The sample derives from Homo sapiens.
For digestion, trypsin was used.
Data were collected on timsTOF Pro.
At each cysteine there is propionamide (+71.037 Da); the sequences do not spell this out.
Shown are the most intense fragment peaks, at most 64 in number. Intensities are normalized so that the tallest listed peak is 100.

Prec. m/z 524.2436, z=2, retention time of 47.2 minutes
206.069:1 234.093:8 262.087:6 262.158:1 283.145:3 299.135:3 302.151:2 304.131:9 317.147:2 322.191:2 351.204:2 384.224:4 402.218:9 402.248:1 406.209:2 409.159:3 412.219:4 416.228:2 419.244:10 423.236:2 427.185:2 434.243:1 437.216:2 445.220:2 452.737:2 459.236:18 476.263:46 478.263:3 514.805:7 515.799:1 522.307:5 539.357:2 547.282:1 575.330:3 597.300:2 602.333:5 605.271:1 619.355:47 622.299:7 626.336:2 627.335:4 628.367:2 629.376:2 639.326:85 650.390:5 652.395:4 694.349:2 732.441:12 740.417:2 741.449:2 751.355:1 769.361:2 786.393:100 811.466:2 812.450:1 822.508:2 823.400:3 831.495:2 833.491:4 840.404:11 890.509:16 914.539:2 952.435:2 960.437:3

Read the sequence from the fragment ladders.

At charge 2+, a precursor m/z of 524.2436 gives a neutral mass of 1046.473 Da.

y ladder (C-terminus first), start = water + proton (19.018):
y2 322.191: +303.173 = a gap consistent with F + R
y3 419.244: +97.053 = P
y4 476.263: +57.019 = G
y5 639.326: +163.063 = Y
y6 786.393: +147.067 = F
y7 960.437: +174.044 = C(+71.04)
Remaining mass between the last y ion and MH+: 87.04 = S

The b series is read from the N-terminus and starts from a proton (1.007):
b2 262.087: +261.080 = a gap consistent with C(+71.04) + S, or M(+15.99) + N
b3 409.159: +147.072 = F

These steps get as far as SCFYGP(303.173 Da), leaving the gaps open.

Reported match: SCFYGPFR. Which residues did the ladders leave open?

The gap of 303.173 is FR, calculated 303.170.
Total: 1046.464 Da calculated, 1046.473 Da from the precursor.

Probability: 99%
Annotation: 786.393 y6, 639.326 y5, 476.263 y4, 459.236 y4-NH3, 419.244 y3, 402.218 y3-NH3, 234.093 a2, 622.299 y5-NH3, 262.087 b2, 960.437 y7, 409.159 b3, 322.191 y2, 302.151 internal GPF, 769.361 y6-NH3